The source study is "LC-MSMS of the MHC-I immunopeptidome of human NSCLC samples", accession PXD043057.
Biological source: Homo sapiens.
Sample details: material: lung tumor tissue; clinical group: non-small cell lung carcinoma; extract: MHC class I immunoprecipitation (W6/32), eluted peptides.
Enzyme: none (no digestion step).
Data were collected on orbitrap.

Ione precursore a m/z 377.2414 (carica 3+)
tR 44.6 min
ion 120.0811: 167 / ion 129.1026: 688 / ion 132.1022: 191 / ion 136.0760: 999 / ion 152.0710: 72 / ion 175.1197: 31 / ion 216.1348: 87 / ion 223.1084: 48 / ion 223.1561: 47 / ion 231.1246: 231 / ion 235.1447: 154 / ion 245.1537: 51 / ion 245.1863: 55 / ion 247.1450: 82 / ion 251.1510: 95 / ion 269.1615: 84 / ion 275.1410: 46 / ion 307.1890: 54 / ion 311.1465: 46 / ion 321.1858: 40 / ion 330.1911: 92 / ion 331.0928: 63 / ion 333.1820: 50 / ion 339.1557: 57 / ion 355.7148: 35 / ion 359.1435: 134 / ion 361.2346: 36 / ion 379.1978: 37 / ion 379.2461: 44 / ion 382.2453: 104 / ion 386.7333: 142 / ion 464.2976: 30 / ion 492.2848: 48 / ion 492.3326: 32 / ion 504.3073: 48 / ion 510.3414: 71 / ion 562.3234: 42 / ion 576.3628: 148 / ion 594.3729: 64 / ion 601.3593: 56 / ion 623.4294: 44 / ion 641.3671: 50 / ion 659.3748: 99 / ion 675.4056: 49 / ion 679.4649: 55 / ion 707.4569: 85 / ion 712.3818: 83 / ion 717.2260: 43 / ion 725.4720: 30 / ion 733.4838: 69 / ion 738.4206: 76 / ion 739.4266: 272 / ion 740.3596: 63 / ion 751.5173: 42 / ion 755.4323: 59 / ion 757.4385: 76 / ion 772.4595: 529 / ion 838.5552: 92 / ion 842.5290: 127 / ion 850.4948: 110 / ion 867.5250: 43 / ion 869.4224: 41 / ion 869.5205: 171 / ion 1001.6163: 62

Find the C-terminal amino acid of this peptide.
The residue is leucine or isoleucine (L/I).

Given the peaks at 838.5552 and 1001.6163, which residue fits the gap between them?
The observed gap, 163.0611, agrees with the residue mass of tyrosine (Y), 163.0633.

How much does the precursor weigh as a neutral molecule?
1128.702 Da. Working: subtract the proton mass 1.00728 from the m/z, then multiply by 3.

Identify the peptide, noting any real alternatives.
KYSKIKHLL
Match confidence: confident, 99%

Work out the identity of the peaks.
132.1022 = y1, 136.0760 = Y immonium, 245.1863 = y2, 275.1410 = b2-NH3, 379.1978 = b3, 379.2461 = internal IKH, 382.2453 = y3, 492.2848 = internal YSKI, 492.3326 = y4-H2O, 510.3414 = y4, 623.4294 = y5, 751.5173 = y6, 838.5552 = y7, 867.5250 = b7-H2O, 1001.6163 = y8